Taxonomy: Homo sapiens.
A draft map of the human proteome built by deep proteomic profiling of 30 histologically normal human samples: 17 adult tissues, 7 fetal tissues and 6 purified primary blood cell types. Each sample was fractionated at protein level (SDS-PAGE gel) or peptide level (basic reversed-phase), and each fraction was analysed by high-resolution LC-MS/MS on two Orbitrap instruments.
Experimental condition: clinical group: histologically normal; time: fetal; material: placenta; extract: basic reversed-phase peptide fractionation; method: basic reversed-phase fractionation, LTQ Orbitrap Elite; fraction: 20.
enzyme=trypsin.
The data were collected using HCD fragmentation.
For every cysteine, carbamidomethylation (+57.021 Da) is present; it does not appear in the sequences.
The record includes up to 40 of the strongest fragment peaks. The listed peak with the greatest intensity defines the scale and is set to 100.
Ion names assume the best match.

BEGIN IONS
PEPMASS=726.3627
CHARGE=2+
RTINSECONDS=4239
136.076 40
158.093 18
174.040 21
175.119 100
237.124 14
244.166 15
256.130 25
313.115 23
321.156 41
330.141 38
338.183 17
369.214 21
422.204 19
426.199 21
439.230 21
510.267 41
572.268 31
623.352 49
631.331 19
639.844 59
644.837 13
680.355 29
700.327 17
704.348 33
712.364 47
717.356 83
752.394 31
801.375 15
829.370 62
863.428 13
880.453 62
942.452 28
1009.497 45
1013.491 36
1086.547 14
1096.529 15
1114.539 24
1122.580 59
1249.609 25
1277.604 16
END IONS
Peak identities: 136.076 (Y immonium), 158.093 (y1-NH3), 175.119 (y1), 321.156 (y2-NH3), 338.183 (y2), 422.204 (y3-NH3), 439.230 (y3), 510.267 (y4), 623.352 (y5), 631.331 (y10-NH3(2+)), 639.844 (y10(2+)), 752.394 (y6), 863.428 (y7-NH3), 880.453 (y7), 1009.497 (y8), 1122.580 (y9)
Top hit: [Acetyl]-MRLEQEIATYR (high)
Mods: acetylation on the N-terminus | Formula: C62H102N18O20S | Monoisotopic mass: 1450.7238 Da | Mass error: -9.0 ppm | Protein: Keratin-like protein KRT222 (KRT222, Q8N1A0) | Residues: 130-140 | Observed mass: 1450.711 Da